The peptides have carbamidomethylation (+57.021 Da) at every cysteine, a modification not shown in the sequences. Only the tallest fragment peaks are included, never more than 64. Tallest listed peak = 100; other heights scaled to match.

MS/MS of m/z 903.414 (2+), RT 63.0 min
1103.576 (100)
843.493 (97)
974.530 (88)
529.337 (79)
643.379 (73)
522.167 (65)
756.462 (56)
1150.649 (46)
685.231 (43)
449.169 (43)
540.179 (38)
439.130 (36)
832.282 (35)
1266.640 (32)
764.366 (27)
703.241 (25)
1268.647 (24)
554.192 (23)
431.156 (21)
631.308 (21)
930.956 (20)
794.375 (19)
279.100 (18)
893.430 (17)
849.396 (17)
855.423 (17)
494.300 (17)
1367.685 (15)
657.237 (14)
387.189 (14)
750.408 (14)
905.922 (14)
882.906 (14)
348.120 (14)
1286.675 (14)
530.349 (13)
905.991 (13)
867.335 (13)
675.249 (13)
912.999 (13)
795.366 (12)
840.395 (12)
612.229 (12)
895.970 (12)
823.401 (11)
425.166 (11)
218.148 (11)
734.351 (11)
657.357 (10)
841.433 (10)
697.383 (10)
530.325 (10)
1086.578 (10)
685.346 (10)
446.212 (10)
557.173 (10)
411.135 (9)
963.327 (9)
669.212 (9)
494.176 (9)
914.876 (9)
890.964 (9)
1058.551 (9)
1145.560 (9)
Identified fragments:
218.148  y2
279.100  b2
348.120  int(EMS)
411.135  a3
439.130  b3
522.167  b4-H2O
529.337  y5
540.179  b4
554.192  int(CTYE)
643.379  y6
675.249  a5
685.231  b5-H2O
703.241  b5
756.462  y7
764.366  y13^2
832.282  b6
843.493  y8
963.327  b7
974.530  y9
1103.576  y10
1266.640  y11
1367.685  y12
Call: DYCTYEMSINPTLAK
Posterior probability: 0.99
Modifications: only the fixed ones
Theoretical neutral mass: 1804.8012 Da
Order taken from the database: D1-Y2, P11-L13, A14-K15

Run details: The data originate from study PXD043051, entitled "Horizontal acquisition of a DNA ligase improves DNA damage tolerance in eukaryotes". Sample from Adineta vaga. Sample details: material: whole animal soluble protein extract. For digestion, trypsin was used. Measured on timsTOF Pro.